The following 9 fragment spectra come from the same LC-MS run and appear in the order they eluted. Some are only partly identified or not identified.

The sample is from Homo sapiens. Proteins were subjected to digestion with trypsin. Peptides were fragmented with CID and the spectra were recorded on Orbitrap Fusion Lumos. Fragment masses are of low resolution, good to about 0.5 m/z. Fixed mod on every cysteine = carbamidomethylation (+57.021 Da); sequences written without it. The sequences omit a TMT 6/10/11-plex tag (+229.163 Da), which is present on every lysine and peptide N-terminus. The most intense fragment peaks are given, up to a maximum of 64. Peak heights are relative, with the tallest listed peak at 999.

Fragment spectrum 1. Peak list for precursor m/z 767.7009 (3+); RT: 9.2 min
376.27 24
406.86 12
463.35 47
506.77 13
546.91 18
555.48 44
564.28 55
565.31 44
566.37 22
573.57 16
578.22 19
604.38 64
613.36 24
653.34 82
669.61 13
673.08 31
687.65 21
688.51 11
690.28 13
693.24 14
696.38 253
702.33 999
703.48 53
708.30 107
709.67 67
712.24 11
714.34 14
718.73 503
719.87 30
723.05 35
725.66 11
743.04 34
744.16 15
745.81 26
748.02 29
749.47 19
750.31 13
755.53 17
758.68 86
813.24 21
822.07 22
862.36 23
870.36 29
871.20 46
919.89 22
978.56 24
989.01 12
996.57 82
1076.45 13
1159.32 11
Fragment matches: 376.27 (y1); 1076.45 (y7); 696.38 (y10^2); 613.36 (b6^2); 862.36 (b10^2); 919.89 (b11^2); 978.56 (y7-H3PO4); 564.28 (b6-H3PO4^2); 604.38 (b6-H2O^2); 871.20 (b11-H3PO4^2)
Leading candidate: RKS[Phospho]LSDS[Phospho]ESDDSK
Confidence: outside chance, 35%
Also possible: RKSLS[Phospho]DS[Phospho]ESDDSK, outside chance, 25%; RKS[Phospho]LS[Phospho]DSESDDSK, outside chance, 20%; RKS[Phospho]LSDSES[Phospho]DDSK, outside chance, 15%
Positional isomers that this scan does not fully resolve.

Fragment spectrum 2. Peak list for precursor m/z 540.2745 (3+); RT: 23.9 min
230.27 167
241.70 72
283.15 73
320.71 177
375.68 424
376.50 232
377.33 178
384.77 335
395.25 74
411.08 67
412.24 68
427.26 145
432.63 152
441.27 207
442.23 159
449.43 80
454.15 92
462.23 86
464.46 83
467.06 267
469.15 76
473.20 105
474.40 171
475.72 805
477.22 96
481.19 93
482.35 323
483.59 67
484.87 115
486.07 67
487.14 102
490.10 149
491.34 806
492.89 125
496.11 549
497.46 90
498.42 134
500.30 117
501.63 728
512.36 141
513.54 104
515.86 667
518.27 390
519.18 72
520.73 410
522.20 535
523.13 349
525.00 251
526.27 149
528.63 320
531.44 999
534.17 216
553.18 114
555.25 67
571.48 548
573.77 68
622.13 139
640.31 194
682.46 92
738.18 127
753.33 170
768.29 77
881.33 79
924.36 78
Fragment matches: 474.40 (y4); 571.48 (y5); 482.35 (b2); 241.70 (b2^2); 640.31 (b4); 384.77 (b5^2); 484.87 (y9-H3PO4^2); 475.72 (b7-H3PO4^2); 515.86 (b7-H2O^2); 320.71 (b4^2 or y6-H3PO4^2); 441.27 (b6^2 or y8-H3PO4^2); 525.00 (b7^2 or y9-H2O^2)
Leading candidate: DHASQLS[Phospho]PVLSR
Confidence: secure, 99%

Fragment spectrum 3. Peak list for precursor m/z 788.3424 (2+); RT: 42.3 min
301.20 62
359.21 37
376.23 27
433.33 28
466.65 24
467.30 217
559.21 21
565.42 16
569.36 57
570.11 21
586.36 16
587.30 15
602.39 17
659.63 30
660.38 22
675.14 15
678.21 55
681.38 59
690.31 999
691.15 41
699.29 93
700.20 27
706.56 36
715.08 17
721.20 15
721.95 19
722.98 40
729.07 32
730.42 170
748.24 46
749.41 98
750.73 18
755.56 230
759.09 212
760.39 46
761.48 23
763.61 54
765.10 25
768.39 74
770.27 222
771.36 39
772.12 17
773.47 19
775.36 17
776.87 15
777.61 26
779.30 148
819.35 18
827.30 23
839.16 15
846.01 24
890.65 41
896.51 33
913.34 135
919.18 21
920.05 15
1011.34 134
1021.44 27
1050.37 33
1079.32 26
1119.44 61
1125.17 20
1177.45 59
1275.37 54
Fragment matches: 359.21 (y3); 770.27 (y6); 827.30 (y7); 1011.34 (y9); 1275.37 (y11); 301.20 (b1); 749.41 (b5); 1050.37 (b8); 559.21 (y5-H3PO4); 913.34 (y9-H3PO4); 1177.45 (y11-H3PO4); 467.30 (b3-H3PO4); 1119.44 (b9-H3PO4); 779.30 (prec-H2O^2); 771.36 (y6 isotope)
Leading candidate: APS[Phospho]PSGLMS[Phospho]PSR
Confidence: secure, 98%

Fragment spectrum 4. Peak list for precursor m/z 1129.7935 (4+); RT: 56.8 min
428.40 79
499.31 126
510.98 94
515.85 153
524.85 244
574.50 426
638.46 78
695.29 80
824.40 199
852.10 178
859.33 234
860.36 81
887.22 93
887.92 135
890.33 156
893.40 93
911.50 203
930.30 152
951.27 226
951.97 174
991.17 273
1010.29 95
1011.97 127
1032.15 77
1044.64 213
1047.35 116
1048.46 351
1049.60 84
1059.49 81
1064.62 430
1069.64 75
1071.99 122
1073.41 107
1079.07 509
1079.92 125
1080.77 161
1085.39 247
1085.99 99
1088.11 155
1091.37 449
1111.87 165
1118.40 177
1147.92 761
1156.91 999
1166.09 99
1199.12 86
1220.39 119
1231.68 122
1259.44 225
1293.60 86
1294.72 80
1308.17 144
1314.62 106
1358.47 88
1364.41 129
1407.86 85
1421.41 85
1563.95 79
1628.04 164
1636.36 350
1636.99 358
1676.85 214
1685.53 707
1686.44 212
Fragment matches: 859.33 (y5); 930.30 (y6); 1059.49 (y7); 1293.60 (y9); 1421.41 (y10); 1011.97 (y16^2); 1308.17 (y22^2); 1407.86 (y24^2); 1636.99 (y28^2); 1685.53 (y29^2); 1156.91 (y30^3); 1231.68 (y32^3); 428.40 (b2); 499.31 (b3); 695.29 (b5); 824.40 (b6); 911.50 (b7); 1048.46 (b8); 524.85 (b8^2); 574.50 (b9^2); 852.10 (b14^2); 1044.64 (b18^2); 638.46 (y9-H2O^2); 1166.09 (y20-H3PO4^2); 893.40 (b7-H2O); 1079.07 (b19-H3PO4^2); 1091.37 (y29-H3PO4^3 or y28^3); 860.36 (y5 isotope); 1049.60 (b8 isotope); 1294.72 (y9 isotope)
Leading candidate: VVAPVESHVPESNQAQGES[Phospho]PAANEGTTVQHPEAPQEEK
Confidence: probable, 95%

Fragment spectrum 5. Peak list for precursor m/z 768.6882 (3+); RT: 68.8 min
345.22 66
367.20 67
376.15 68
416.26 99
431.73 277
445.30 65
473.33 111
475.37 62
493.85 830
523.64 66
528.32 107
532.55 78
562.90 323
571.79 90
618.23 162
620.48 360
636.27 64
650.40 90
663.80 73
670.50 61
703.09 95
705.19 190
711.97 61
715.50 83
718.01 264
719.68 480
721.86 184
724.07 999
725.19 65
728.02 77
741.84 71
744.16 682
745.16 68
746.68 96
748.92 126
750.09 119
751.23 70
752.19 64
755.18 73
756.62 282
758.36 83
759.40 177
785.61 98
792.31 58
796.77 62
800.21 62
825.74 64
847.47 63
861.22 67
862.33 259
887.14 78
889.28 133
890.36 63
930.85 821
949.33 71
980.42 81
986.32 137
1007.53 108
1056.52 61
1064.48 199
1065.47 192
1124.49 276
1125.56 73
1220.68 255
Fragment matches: 345.22 (y3); 416.26 (y4); 618.23 (y6); 705.19 (y7); 792.31 (y8); 889.28 (y9); 986.32 (y10); 493.85 (y10^2); 721.86 (y14^2); 473.33 (b3); 862.33 (b6); 949.33 (b7); 1064.48 (b8); 756.62 (b12^2); 800.21 (b13^2); 980.42 (b17^2); 528.32 (y11-H3PO4^2); 571.79 (y12-H3PO4^2); 1056.52 (b19-H2O^2); 620.48 (y12^2 or b4); 890.36 (y9 isotope)
Leading candidate: GSVFLESDSS[Phospho]PPSSSDAGLR
Confidence: probable, 85%
Also possible: GSVFLESDS[Phospho]SPPSSSDAGLR, outside chance, 15%
Positional isomers that this scan does not fully resolve.

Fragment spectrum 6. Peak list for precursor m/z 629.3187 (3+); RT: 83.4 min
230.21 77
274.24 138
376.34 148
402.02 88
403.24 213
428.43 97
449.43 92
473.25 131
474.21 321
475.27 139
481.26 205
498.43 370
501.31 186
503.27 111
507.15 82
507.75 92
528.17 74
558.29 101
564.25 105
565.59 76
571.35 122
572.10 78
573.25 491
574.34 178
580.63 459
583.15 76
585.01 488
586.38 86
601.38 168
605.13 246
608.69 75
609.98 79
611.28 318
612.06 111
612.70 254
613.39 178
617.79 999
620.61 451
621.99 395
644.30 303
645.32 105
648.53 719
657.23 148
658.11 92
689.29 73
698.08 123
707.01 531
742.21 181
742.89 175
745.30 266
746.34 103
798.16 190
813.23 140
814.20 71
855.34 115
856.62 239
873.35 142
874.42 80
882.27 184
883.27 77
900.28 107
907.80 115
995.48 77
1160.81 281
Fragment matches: 274.24 (y2); 403.24 (y3); 474.21 (y4); 573.25 (y5); 644.30 (y6); 745.30 (y7); 873.35 (y8); 813.23 (b5); 900.28 (b6); 507.15 (b7^2); 571.35 (b8^2); 621.99 (b9^2); 657.23 (b10^2); 707.01 (b11^2); 742.21 (b12^2); 856.62 (b14^2); 528.17 (y10-H2O^2); 473.25 (b3-H3PO4); 882.27 (b6-H2O); 995.48 (b7-H2O); 498.43 (b7-H2O^2); 612.70 (b9-H2O^2); 608.69 (b10-H3PO4^2); 648.53 (b10-H2O^2); 475.27 (y4 isotope); 574.34 (y5 isotope); 645.32 (y6 isotope); 746.34 (y7 isotope); 814.20 (b5 isotope); 874.42 (y8 isotope); 883.27 (b6-H2O isotope)
Leading candidate: SS[Phospho]SLESLQTAVAEVR
Confidence: uncertain, 55%
Also possible: S[Phospho]SSLESLQTAVAEVR, outside chance, 30%; SSS[Phospho]LESLQTAVAEVR, outside chance, 10%
Positional isomers that this scan does not fully resolve.

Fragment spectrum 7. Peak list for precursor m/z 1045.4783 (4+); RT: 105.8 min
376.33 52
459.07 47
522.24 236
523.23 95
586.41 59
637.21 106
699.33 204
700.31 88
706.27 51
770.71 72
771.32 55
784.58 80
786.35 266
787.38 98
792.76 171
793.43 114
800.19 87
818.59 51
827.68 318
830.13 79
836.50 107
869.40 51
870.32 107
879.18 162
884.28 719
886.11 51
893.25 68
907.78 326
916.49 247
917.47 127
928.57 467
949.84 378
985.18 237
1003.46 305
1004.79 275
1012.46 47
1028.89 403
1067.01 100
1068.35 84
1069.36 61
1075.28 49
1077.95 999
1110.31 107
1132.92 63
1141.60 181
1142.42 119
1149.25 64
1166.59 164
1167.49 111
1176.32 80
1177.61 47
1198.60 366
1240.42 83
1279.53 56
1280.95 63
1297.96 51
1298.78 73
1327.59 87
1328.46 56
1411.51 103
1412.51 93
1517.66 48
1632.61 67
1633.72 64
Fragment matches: 522.24 (y4); 637.21 (y5); 800.19 (y6); 928.57 (y7); 1075.28 (y8); 1176.32 (y9); 907.78 (y14^2); 1028.89 (y16^2); 1141.60 (y18^2); 1297.96 (y21^2); 586.41 (b3); 699.33 (b4); 786.35 (b5); 1012.46 (b7); 1198.60 (b9); 1327.59 (b10); 836.50 (b13^2); 1068.35 (y17-H2O^2); 1149.25 (y19-H3PO4^2); 1004.79 (b16-H2O^2); 523.23 (y4 isotope); 700.31 (b4 isotope); 787.38 (b5 isotope); 1328.46 (b10 isotope)
Leading candidate: NLELSPEGEEQESLLQPDQPS[Phospho]PEFTFQYDPSYR
Confidence: probable, 85%
Also possible: NLELSPEGEEQESLLQPDQPSPEFT[Phospho]FQYDPSYR, outside chance, 10%
Positional isomers that this scan does not fully resolve.

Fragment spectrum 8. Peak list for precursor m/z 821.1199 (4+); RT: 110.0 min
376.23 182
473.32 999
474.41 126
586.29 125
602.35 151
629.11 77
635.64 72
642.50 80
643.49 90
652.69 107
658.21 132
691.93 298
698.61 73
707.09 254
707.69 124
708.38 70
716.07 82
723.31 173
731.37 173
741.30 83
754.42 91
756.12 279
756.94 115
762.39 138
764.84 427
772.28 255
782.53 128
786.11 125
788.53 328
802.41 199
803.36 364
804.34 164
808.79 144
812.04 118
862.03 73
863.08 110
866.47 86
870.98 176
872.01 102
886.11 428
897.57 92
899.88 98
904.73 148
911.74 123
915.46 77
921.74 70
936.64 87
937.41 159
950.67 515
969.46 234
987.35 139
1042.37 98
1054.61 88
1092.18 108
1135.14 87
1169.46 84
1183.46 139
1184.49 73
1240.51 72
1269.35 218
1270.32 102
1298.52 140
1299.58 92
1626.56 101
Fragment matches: 376.23 (y1); 473.32 (y2); 602.35 (y3); 731.37 (y4); 802.41 (y5); 915.46 (y6); 886.11 (y14^2); 950.67 (y15^2); 987.35 (b6); 1269.35 (b8); 635.64 (b8^2); 1626.56 (b11); 911.74 (b13^2); 1240.51 (b19^2); 897.57 (y6-H2O); 764.84 (b11-H3PO4^2); 863.08 (b13-H3PO4^2); 1042.37 (b17-H3PO4^2); 1135.14 (b18-H3PO4^2); 474.41 (y2 isotope); 1270.32 (b8 isotope)
Leading candidate: VNFS[Phospho]DDS[Phospho]DLEDPVSAEAWLAEEPK
Confidence: secure, 99%

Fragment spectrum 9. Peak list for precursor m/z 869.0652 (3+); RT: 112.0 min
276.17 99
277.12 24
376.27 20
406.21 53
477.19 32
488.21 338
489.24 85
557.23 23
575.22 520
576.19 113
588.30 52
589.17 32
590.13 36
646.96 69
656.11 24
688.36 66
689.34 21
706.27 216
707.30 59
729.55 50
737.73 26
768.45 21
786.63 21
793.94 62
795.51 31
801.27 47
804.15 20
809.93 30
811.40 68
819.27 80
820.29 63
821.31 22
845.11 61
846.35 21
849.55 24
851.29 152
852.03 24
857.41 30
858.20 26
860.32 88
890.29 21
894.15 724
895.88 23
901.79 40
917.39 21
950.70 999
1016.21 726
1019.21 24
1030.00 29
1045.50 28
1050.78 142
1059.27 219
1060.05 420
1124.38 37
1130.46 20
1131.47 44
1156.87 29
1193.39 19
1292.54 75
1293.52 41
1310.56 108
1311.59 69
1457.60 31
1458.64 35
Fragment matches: 276.17 (y2); 488.21 (y4); 575.22 (y5); 706.27 (y6); 819.27 (y7); 1124.38 (b7); 1310.56 (b9); 1457.60 (b10); 793.94 (b11^2); 894.15 (b13^2); 950.70 (b14^2); 1016.21 (b15^2); 688.36 (y6-H2O); 801.27 (y7-H2O); 1130.46 (y10-H2O); 768.45 (b5-H3PO4); 1193.39 (b8-H2O); 1292.54 (b9-H2O); 845.11 (b13-H3PO4^2); 1050.78 (b16-H2O^2 or b16-NH3^2); 489.24 (y4 isotope); 576.19 (y5 isotope); 689.34 (y6-H2O isotope); 707.30 (y6 isotope); 1311.59 (b9 isotope); 1458.64 (b10 isotope)
Leading candidate: LQLS[Phospho]DEESVFEEALMSPDTR
Confidence: probable, 90%
Also possible: LQLSDEES[Phospho]VFEEALMSPDTR, outside chance, 10%
Positional isomers that this scan does not fully resolve.